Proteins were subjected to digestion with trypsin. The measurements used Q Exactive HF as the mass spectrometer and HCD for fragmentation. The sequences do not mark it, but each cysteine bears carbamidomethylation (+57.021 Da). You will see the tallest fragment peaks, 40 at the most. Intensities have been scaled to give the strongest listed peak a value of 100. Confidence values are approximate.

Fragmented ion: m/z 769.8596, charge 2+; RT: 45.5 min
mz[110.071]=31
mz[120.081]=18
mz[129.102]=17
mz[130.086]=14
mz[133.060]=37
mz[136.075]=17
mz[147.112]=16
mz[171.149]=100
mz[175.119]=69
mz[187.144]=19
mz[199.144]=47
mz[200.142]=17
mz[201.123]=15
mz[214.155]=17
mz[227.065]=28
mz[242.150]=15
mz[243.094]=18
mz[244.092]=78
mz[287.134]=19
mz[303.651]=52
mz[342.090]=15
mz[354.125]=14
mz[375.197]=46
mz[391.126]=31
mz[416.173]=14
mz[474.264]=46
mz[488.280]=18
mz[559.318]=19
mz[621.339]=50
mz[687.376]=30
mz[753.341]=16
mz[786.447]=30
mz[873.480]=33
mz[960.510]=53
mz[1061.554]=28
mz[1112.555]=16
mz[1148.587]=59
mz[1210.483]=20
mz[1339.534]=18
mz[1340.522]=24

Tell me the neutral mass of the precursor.
The neutral mass is 1537.705 Da, from (m/z − 1.00728) × 2.

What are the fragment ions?
175.119: y1, 375.197: y3, 488.280: y4, 559.318: y5, 687.376: y6, 786.447: y7, 873.480: y8, 960.510: y9, 1061.554: y10, 1148.587: y11, 244.092: b2, 391.126: b3, 287.134: y2-NH3, 227.065: b2-NH3

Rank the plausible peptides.
DQM[Oxidation]STSSVQALAER
Estimated probability: 99%

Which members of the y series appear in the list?
y1, y3, y4, y5, y6, y7, y8, y9, y10 and y11.